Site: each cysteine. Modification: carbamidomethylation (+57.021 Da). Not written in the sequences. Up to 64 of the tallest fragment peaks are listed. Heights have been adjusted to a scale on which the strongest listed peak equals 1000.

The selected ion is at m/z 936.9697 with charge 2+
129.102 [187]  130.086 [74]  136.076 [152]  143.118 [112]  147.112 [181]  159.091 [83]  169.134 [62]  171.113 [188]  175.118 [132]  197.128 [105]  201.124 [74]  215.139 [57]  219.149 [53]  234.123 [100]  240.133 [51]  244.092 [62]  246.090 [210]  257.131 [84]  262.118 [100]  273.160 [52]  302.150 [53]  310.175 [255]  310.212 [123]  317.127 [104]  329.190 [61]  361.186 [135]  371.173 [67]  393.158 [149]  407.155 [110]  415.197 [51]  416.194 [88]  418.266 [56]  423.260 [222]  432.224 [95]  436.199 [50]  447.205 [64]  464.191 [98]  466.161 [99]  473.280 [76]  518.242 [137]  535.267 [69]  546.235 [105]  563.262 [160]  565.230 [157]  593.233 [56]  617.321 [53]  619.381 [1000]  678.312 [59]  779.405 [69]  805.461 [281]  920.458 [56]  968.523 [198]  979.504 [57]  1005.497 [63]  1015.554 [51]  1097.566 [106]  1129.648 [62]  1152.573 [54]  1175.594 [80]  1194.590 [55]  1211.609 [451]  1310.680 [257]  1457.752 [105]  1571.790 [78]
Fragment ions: 147.11 y1 | 310.18 y2 | 423.26 y3 | 619.38 y5 | 805.46 y6 | 968.52 y7 | 1097.57 y8 | 1211.61 y9 | 1310.68 y10 | 1457.75 y11 | 1571.79 y12 | 171.11 b2 | 302.15 b3 | 416.19 b4 | 563.26 b5 | 129.10 y1-H2O | 130.09 y1-NH3 | 1194.59 y9-NH3 | 546.24 b5-NH3 | 143.12 a2 | 535.27 a5 | 169.13 internal PV-CO | 197.13 internal PV | 234.12 internal NF-CO | 244.09 internal NE | 246.09 internal MN | 262.12 internal NF | 310.21 internal PVL | 317.13 internal AMN | 361.19 internal NFV | 393.16 internal MNF | 407.16 internal NEY | 447.21 internal YWP | 593.23 internal NEYW | 136.08 Y immonium | 159.09 W immonium
Best hit: VAMNFVNEYWPVLYK (99%)
Chemical formula: C91H129N19O22S; Precursor error: -1.7 ppm; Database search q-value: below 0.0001; Protein: Circadian clock-controlled protein (100114965, A0A7M7GCV1); Position in protein: 203-217; Precursor neutral mass: 1871.925 Da; Order not shown by the fragments: V1-A2, P11-V12

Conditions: Species of origin: Nasonia vitripennis. Digestion was done with trypsin. Instrument of acquisition: Q Exactive HF.